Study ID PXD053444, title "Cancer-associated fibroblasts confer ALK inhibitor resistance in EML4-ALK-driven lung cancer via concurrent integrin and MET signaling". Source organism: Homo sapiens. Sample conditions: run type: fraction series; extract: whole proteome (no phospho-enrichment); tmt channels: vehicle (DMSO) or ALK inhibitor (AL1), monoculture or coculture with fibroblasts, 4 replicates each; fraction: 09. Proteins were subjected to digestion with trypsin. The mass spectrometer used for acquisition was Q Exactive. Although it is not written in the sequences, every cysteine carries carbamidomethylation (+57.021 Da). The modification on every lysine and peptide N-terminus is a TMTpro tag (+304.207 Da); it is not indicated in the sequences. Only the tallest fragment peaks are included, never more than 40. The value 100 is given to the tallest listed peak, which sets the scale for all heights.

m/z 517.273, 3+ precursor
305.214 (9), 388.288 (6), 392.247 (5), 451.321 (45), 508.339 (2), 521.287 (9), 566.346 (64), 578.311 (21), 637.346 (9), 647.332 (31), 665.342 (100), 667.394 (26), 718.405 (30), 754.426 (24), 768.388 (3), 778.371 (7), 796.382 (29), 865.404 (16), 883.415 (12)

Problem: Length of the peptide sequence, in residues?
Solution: 9 residues long.

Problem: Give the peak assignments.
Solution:
* 451.321 = y1
* 566.346 = y2
* 667.394 = y3
* 754.426 = y4
* 392.247 = b1
* 521.287 = b2
* 578.311 = b3
* 665.342 = b4
* 796.382 = b5
* 883.415 = b6
* 647.332 = b4-H2O
* 778.371 = b5-H2O
* 865.404 = b6-H2O
* 637.346 = a4
* 768.388 = a5
* 305.214 = cleaved tag

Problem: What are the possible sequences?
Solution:
1. SEGSMSTDK, firm, 99%

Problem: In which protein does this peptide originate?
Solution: SAFB-like transcription modulator (SLTM, Q9NWH9), residues 885 to 893.

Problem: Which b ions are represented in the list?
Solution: b1, b2, b3, b4, b5 and b6.

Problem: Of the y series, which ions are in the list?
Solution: y1, y2, y3 and y4.